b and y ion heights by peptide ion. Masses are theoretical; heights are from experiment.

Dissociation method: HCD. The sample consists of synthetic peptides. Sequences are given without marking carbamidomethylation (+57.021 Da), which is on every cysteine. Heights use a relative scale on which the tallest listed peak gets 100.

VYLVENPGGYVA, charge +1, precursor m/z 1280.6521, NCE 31
189.12 (2) = y2+; 263.14 (53) = b2+; 352.19 (2) = y3+;
376.22 (50) = b3+; 475.29 (9) = b4+; 563.28 (100) = y6+;
604.33 (7) = b5+; 677.33 (6) = y7+; 718.38 (10) = b6+;
815.43 (3) = b7+; 929.47 (3) = b9+; 1092.54 (2) = b10+

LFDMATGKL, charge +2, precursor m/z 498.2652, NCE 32
132.10 (7) = y1+; 260.20 (20) = y2+; 261.16 (23) = b2+;
317.22 (30) = y3+; 376.19 (32) = b3+; 418.27 (35) = y4+;
489.30 (29) = y5+; 620.34 (31) = y6+; 735.37 (100) = y7+;
864.43 (5) = b8+; 882.44 (42) = y8+

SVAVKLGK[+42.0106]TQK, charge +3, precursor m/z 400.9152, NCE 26
147.11 (4) = y1+; 187.11 (22) = b2+; 258.14 (3) = b3+;
275.17 (2) = y2+; 376.22 (5) = y3+; 422.77 (56) = y7++;
472.30 (14) = y8++; 507.82 (100) = y9++; 546.32 (2) = y4+;
557.35 (4) = y10++; 603.35 (31) = y5+; 716.43 (41) = y6+;
844.53 (20) = y7+

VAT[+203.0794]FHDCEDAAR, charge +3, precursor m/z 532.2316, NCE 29
171.11 (23) = b2+; 175.12 (15) = y1+; 246.16 (2) = y2+;
317.19 (41) = y3+; 432.22 (10) = y4+; 487.19 (100) = y8++;
560.73 (59) = y9++; 721.29 (34) = y6+; 836.32 (74) = y7+;
973.38 (68) = y8+; 1120.45 (21) = y9+

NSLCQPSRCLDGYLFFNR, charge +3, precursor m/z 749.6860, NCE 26
175.12 (9) = y1+; 202.08 (20) = b2+; 315.17 (22) = b3+;
436.23 (11) = y3+; 472.22 (4) = b8++; 475.20 (8) = b4+;
552.24 (6) = b9++; 583.30 (23) = y4+; 603.26 (5) = b5+;
666.30 (4) = b11++; 694.81 (5) = b12++; 696.38 (23) = y5+;
730.86 (3) = y11++; 776.34 (3) = b13++; 822.90 (100) = y13++;
859.45 (7) = y6+; 886.93 (42) = y14++; 916.47 (29) = y7+;
966.95 (90) = y15++; 1023.49 (32) = y16++; 1031.49 (22) = y8+;
1067.00 (4) = y17++; 1144.58 (3) = y9+; 1331.58 (3) = b11+